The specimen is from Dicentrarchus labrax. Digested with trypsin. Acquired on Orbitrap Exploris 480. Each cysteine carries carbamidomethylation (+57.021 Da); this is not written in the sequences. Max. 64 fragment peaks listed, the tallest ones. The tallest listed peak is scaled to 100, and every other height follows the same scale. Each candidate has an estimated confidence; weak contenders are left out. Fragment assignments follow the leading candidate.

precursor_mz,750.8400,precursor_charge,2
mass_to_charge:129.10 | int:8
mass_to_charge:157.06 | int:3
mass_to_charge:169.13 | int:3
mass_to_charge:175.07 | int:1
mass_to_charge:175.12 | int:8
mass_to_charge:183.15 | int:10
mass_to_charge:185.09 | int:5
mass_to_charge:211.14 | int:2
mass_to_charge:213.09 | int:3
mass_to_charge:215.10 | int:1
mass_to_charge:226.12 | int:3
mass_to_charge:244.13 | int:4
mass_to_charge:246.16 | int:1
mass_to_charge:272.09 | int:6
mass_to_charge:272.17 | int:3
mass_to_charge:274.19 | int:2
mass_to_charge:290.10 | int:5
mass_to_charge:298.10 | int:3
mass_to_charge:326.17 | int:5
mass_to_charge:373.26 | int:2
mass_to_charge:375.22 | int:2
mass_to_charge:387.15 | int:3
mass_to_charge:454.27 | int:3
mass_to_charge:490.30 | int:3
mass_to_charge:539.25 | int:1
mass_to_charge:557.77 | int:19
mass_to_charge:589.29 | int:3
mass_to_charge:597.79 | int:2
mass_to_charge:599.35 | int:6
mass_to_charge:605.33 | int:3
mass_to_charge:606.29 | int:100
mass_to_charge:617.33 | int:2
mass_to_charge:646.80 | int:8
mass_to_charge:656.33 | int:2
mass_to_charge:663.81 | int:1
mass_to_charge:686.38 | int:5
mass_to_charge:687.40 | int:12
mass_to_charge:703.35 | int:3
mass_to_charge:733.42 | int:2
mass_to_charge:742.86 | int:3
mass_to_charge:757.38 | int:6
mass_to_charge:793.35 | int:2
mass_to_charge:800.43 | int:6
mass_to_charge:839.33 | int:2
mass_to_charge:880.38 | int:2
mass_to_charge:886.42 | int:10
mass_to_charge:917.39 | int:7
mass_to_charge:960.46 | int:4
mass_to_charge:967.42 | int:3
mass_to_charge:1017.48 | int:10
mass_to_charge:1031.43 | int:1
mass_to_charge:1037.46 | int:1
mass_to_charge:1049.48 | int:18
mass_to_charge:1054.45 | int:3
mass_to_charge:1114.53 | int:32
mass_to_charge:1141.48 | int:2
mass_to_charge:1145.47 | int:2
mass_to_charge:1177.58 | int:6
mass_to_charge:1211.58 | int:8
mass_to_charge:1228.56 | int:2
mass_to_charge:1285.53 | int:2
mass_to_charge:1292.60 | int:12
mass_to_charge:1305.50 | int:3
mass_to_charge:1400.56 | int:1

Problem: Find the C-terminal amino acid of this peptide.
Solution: Arginine, R.

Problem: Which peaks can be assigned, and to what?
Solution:
- 606.29: y11(2+)
- 1114.53: y10
- 557.77: y10(2+)
- 1017.48: y9
- 175.12: y1
- 1211.58: y11
- 599.35: y5
- 800.43: y7
- 272.09: b3-H2O
- 185.09: internal-SP
- 290.10: b3
- 326.17: internal-PEV
- 686.38: y6
- 960.46: y8
- 213.09: internal-DP
- 157.06: b2-H2O
- 387.15: b4
- 597.79: y11-NH3(2+)
- 274.19: y2
- 373.26: y3
- 175.07: b2
- 663.81: y12(2+)

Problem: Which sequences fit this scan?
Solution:
- SSDPPGCNSPEVVR: 99%